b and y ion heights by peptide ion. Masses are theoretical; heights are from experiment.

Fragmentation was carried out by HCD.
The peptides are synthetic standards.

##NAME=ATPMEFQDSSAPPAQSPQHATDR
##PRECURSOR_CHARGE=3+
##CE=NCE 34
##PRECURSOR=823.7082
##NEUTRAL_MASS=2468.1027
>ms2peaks
173.0921 ... 4% <b2+>
175.1190 ... 15% <y1+>
270.1448 ... 1% <b3+>
290.1459 ... 2% <y2+>
300.1484 ... 2% <y5++>
391.1936 ... 4% <y3+>
401.1853 ... 1% <b4+>
412.7041 ... 6% <y7++>
456.2201 ... 4% <y8++>
462.2307 ... 6% <y4+>
530.2279 ... 1% <b5+>
555.7679 ... 3% <y10++>
599.2896 ... 9% <y5+>
604.2944 ... 13% <y11++>
652.8207 ... 100% <y12++>
688.3393 ... 4% <y13++>
727.3482 ... 2% <y6+>
775.3713 ... 5% <y15++>
805.3549 ... 1% <b7+>
832.8848 ... 3% <y16++>
896.9141 ... 2% <y17++>
911.4330 ... 19% <y8+>
970.4483 ... 4% <y18++>
1034.9696 ... 3% <y19++>
1039.4916 ... 9% <y9+>
1100.4899 ... 1% <y20++>
1110.5287 ... 8% <y10+>
1149.0162 ... 3% <y21++>
1207.5814 ... 27% <y11+>
1304.6342 ... 37% <y12+>
1375.6713 ... 3% <y13+>
1462.7034 ... 2% <y14+>
1549.7354 ... 2% <y15+>
1664.7623 ... 2% <y16+>
END

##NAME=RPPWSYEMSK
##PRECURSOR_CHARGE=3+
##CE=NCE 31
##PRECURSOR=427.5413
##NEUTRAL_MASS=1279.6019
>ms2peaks
127.5842 ... 2% <b2++>
147.1128 ... 37% <y1+>
176.1106 ... 10% <b3++>
234.1448 ... 39% <y2+>
254.1611 ... 100% <b2+>
269.1502 ... 2% <b4++>
312.6663 ... 1% <b5++>
329.1493 ... 2% <y5++>
351.2139 ... 13% <b3+>
365.1853 ... 27% <y3+>
494.2279 ... 38% <y4+>
514.2313 ... 10% <y8++>
524.2394 ... 19% <b8++>
537.2932 ... 31% <b4+>
624.3253 ... 31% <b5+>
657.2913 ... 27% <y5+>
744.3232 ... 38% <y6+>
787.3886 ... 6% <b6+>
916.4312 ... 1% <b7+>
930.4026 ... 6% <y7+>
END

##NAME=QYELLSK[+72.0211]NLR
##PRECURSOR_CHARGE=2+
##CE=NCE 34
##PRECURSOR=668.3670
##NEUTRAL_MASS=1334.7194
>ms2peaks
175.1190 ... 19% <y1+>
288.2030 ... 4% <y2+>
292.1292 ... 10% <b2+>
401.7427 ... 1% <y6++>
402.2459 ... 9% <y3+>
421.1718 ... 15% <b3+>
534.2559 ... 2% <b4+>
602.3621 ... 15% <y4+>
689.3940 ... 100% <y5+>
802.4781 ... 77% <y6+>
915.5622 ... 53% <y7+>
934.4880 ... 3% <b7+>
1044.6047 ... 73% <y8+>
1207.6681 ... 10% <y9+>
END

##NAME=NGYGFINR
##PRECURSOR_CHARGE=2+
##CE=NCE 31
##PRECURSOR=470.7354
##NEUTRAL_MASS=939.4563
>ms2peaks
172.0717 ... 35% <b2+>
175.1190 ... 17% <y1+>
275.1608 ... 2% <y4++>
289.1619 ... 11% <y2+>
335.1350 ... 18% <b3+>
392.1565 ... 2% <b4+>
402.2459 ... 20% <y3+>
549.3143 ... 15% <y4+>
606.3358 ... 100% <y5+>
769.3992 ... 21% <y6+>
826.4206 ... 12% <y7+>
END

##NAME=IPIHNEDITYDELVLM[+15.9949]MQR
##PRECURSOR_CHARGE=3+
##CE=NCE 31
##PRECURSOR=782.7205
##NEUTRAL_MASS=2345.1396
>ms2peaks
175.1190 ... 99% <y1+>
211.1441 ... 3% <b2+>
231.1472 ... 2% <b4++>
303.1775 ... 27% <y2+>
324.2282 ... 3% <b3+>
347.6724 ... 10% <y5++>
397.2066 ... 16% <y6++>
410.2034 ... 10% <b7++>
434.2180 ... 32% <y3+>
518.2699 ... 38% <y8++>
581.2534 ... 79% <y4+>
598.8010 ... 7% <b10++>
657.3151 ... 9% <y10++>
694.3375 ... 100% <y5+>
704.3726 ... 14% <b6+>
720.8357 ... 66% <b12++>
764.3809 ... 6% <y12++>
793.4059 ... 67% <y6+>
819.3995 ... 30% <b7+>
826.9119 ... 4% <b14++>
883.4540 ... 14% <b15++>
906.4899 ... 17% <y7+>
932.4836 ... 22% <b8+>
1022.4919 ... 5% <b17++>
1033.5312 ... 23% <b9+>
1035.5326 ... 10% <y8+>
1068.5087 ... 2% <y17++>
1150.5594 ... 18% <y9+>
1196.5946 ... 14% <b10+>
1313.6228 ... 9% <y10+>
1414.6705 ... 3% <y11+>
1440.6642 ... 11% <b12+>
1553.7482 ... 9% <b13+>
1652.8167 ... 1% <b14+>
END

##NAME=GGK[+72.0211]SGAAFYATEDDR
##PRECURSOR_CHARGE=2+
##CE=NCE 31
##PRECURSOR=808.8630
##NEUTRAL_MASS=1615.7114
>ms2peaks
115.0502 ... 2% <b2+>
175.1190 ... 100% <y1+>
290.1459 ... 58% <y2+>
301.1506 ... 10% <b7++>
315.1663 ... 90% <b3+>
405.1729 ... 24% <y3+>
456.2165 ... 11% <b9++>
459.2198 ... 9% <b5+>
534.2155 ... 12% <y4+>
544.2382 ... 3% <y9++>
635.2631 ... 22% <y5+>
706.3002 ... 20% <y6+>
748.3624 ... 1% <b8+>
780.3522 ... 16% <y14++>
869.3635 ... 27% <y7+>
1016.4319 ... 44% <y8+>
1083.5105 ... 11% <b11+>
1087.4691 ... 54% <y9+>
1158.5062 ... 6% <y10+>
1215.5277 ... 55% <y11+>
1302.5597 ... 66% <y12+>
END

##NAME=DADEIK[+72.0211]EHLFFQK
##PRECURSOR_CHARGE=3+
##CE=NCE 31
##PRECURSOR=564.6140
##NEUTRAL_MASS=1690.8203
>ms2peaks
138.0893 ... 2% <y2++>
147.1128 ... 49% <y1+>
187.0713 ... 100% <b2+>
275.1714 ... 18% <y2+>
302.0983 ... 27% <b3+>
410.2292 ... 15% <y6++>
422.2398 ... 24% <y3+>
431.1409 ... 8% <b4+>
474.7505 ... 3% <y7++>
544.2249 ... 1% <b5+>
569.3082 ... 29% <y4+>
574.8086 ... 51% <y8++>
631.3506 ... 52% <y9++>
682.3923 ... 22% <y5+>
695.8719 ... 10% <y10++>
753.3854 ... 58% <y11++>
788.9039 ... 2% <y12++>
819.4512 ... 22% <y6+>
948.4938 ... 27% <y7+>
1148.6099 ... 19% <y8+>
1261.6940 ... 4% <y9+>
1270.5950 ... 1% <b10+>
END

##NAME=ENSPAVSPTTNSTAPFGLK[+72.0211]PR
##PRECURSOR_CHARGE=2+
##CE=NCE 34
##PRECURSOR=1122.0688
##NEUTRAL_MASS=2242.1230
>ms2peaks
175.1190 ... 22% <y1+>
244.0928 ... 9% <b2+>
272.1717 ... 16% <y2+>
331.1248 ... 16% <b3+>
472.2878 ... 15% <y3+>
499.2147 ... 12% <b5+>
598.2831 ... 14% <b6+>
642.3933 ... 11% <y5+>
886.5145 ... 62% <y7+>
957.5516 ... 20% <y8+>
1058.5994 ... 16% <y9+>
1145.6313 ... 21% <y10+>
1259.6743 ... 22% <y11+>
1360.7219 ... 19% <y12+>
1461.7697 ... 9% <y13+>
1558.8224 ... 100% <y14+>
1645.8544 ... 93% <y15+>
1744.9229 ... 10% <y16+>
END

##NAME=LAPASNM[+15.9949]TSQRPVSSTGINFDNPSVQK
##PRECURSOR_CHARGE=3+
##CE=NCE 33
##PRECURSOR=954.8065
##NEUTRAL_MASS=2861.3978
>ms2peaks
147.1128 ... 7% <y1+>
185.1284 ... 12% <b2+>
275.1714 ... 17% <y2+>
282.1812 ... 5% <b3+>
374.2398 ... 10% <y3+>
461.2718 ... 4% <y4+>
467.7351 ... 2% <y8++>
558.3246 ... 36% <y5+>
672.3675 ... 28% <y6+>
787.3945 ... 13% <y7+>
923.4763 ... 100% <y17++>
934.4629 ... 12% <y8+>
987.5056 ... 3% <y18++>
1017.4670 ... 3% <b10+>
1031.0216 ... 11% <y19++>
1048.5059 ... 24% <y9+>
1081.5454 ... 13% <y20++>
1155.0631 ... 6% <y21++>
1161.5898 ... 3% <y10+>
1201.5739 ... 3% <b23++>
1212.0846 ... 8% <y22++>
1218.6113 ... 9% <y11+>
1255.6006 ... 20% <y23++>
1291.1191 ... 11% <y24++>
1294.6241 ... 3% <b25++>
1319.6591 ... 7% <y12+>
1339.6456 ... 9% <y25++>
1406.6910 ... 3% <y13+>
1493.7230 ... 5% <y14+>
1689.8442 ... 5% <y16+>
END

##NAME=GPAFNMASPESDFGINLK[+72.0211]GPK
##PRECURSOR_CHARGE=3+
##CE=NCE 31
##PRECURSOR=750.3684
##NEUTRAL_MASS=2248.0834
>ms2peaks
147.1128 ... 16% <y1+>
226.1186 ... 23% <b3+>
244.1656 ... 12% <y2+>
251.1552 ... 3% <y4++>
301.1870 ... 62% <y3+>
364.7187 ... 6% <y6++>
373.1870 ... 37% <b4+>
501.3031 ... 40% <y4+>
523.3057 ... 4% <y9++>
614.3872 ... 22% <y5+>
689.3076 ... 14% <b7+>
728.4301 ... 69% <y6+>
737.3828 ... 11% <y13++>
776.3396 ... 33% <b8+>
841.5142 ... 26% <y7+>
898.5356 ... 100% <y8+>
1045.6040 ... 21% <y9+>
1089.4669 ... 10% <b11+>
1160.6310 ... 7% <y10+>
1204.4939 ... 3% <b12+>
1247.6631 ... 13% <y11+>
1376.7056 ... 2% <y12+>
1473.7584 ... 3% <y13+>
1560.7904 ... 2% <y14+>
1635.7108 ... 2% <b16+>
END